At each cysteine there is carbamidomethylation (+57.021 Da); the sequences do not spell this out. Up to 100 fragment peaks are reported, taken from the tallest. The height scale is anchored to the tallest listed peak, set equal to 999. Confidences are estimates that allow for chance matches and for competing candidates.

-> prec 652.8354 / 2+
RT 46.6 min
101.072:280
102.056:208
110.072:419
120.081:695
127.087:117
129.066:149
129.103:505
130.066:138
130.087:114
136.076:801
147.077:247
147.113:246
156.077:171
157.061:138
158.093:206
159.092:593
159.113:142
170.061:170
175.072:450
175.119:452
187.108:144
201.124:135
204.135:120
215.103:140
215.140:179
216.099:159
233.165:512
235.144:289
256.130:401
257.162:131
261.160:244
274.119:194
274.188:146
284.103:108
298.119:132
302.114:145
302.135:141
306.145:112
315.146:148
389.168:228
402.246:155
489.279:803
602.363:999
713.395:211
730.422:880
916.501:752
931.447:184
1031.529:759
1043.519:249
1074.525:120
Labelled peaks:
602.363  y(5)
730.422  y(6)
489.279  y(4)
1031.529  y(8)
916.501  y(7)
159.092  immonium W
175.119  y(1)
175.072  b(2)
256.130  b(3)-H2O
101.072  immonium Q
147.077  a(2)
389.168  b(4)
713.395  y(6)-NH3
158.093  y(1)-NH3
274.119  DW-CO internal
216.099  SQ internal
402.246  y(3)
315.146  WQ internal
274.188  y(2)
302.114  DW internal
187.108  SV internal
159.113  SV-CO internal
302.135  SVD internal
215.103  VD internal
157.061  b(2)-H2O
201.124  IS internal
257.162  y(2)-NH3
Putative peptide: SSVDWQISQVR (confidence 99%)
Chemical formula: C56H89N17O19; Calculated monoisotopic mass: 1303.6521 Da; Intensity explained: 61%; Cleavages seen: 9 of 10; Source protein: Argininosuccinate lyase (ASL, A0A9L0RJP7); Position in protein: 633-643; Organism: Equus caballus; Precursor neutral mass: 1303.656 Da; Order taken from the database: none

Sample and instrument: The sample was obtained from Equus caballus. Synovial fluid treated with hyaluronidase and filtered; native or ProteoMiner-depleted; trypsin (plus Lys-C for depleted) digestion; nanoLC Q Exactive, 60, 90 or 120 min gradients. Recorded for this sample: material: synovial fluid; extract: ProteoMiner depleted. Digested with trypsin. Mass spectrometer: Q Exactive.